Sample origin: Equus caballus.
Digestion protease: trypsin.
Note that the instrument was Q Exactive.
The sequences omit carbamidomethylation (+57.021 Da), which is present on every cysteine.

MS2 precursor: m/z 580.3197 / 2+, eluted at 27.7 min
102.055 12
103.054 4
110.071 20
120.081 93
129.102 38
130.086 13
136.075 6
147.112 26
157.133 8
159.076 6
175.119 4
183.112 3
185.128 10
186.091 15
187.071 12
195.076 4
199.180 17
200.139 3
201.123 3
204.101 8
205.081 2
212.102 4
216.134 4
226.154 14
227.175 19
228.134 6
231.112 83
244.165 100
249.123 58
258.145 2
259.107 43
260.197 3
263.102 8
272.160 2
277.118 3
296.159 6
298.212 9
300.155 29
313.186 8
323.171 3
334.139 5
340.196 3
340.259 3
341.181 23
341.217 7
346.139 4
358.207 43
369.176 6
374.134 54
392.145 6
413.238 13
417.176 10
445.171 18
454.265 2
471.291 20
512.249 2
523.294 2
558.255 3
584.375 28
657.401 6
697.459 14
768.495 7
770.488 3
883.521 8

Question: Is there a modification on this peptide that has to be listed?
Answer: None.

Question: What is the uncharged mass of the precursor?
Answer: Evaluating 2 × (m/z − 1.00728) gives 1158.625 Da.

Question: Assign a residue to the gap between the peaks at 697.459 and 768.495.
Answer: The residue mass of alanine (A) is 71.037, which matches the gap of 71.036.

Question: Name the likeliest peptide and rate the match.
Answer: EFDALLINPK
Match confidence: almost certain

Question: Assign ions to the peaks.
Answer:
147.112  y1
244.165  y2
358.207  y3
471.291  y4
584.375  y5
697.459  y6
768.495  y7
883.521  y8
277.118  b2
392.145  b3
129.102  y1-18
130.086  y1-17
226.154  y2-18
340.196  y3-18
341.181  y3-17
454.265  y4-17
259.107  b2-18
374.134  b3-18
445.171  b4-18
558.255  b5-18
102.055  a1
249.123  a2
157.133  AL-28 internal
159.076  DA-28 internal
185.128  AL internal
187.071  DA internal
199.180  LL-28 internal
200.139  IN-28 internal
212.102  NP internal
227.175  LL internal
228.134  IN internal
263.102  FD internal
298.212  ALL internal
300.155  DAL internal
334.139  FDA internal
340.259  LLI internal
341.217  LIN internal
413.238  DALL internal
120.081  immonium F

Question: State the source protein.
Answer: Guanine deaminase (GDA, A0A9L0RZV4), residues 405 to 414; it is shared, with other genes numbering 1.

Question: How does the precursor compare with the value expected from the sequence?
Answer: Since the calculated m/z is 580.3215, the error works out to -3.1 ppm.

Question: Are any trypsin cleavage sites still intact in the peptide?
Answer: Missed cleavages: none.